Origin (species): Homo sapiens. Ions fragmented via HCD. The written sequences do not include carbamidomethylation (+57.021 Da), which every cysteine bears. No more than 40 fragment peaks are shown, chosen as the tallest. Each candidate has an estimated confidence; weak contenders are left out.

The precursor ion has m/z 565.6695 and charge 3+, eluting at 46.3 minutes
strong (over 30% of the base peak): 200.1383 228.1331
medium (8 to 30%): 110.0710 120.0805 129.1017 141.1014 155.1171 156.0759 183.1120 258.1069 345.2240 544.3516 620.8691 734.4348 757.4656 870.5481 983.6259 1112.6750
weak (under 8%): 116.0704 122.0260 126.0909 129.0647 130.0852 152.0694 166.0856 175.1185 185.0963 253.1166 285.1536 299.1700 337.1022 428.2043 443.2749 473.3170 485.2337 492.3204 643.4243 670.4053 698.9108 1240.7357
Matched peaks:
internal AG: 129.0647
y1: 175.1185
a2: 200.1383
b2: 228.1331
internal GAE: 258.1069
internal NVA: 285.1536
b3: 299.1700
y3: 345.2240
y4: 473.3170
y9++: 492.3204
y5: 544.3516
y12++: 620.8691
y6: 643.4243
y13++: 670.4053
y14++: 698.9108
y15++: 734.4348
y7: 757.4656
y8: 870.5481
y9: 983.6259
y10: 1112.6750
y12: 1240.7357
Possible identities:
  NIAGVGAEILNVAKGIR 99%
Theoretical neutral mass: 1693.9839 Da
Share of listed intensity explained: 68%
Backbone bonds with an ion: 13 of 16
Precursor neutral mass: 1693.987 Da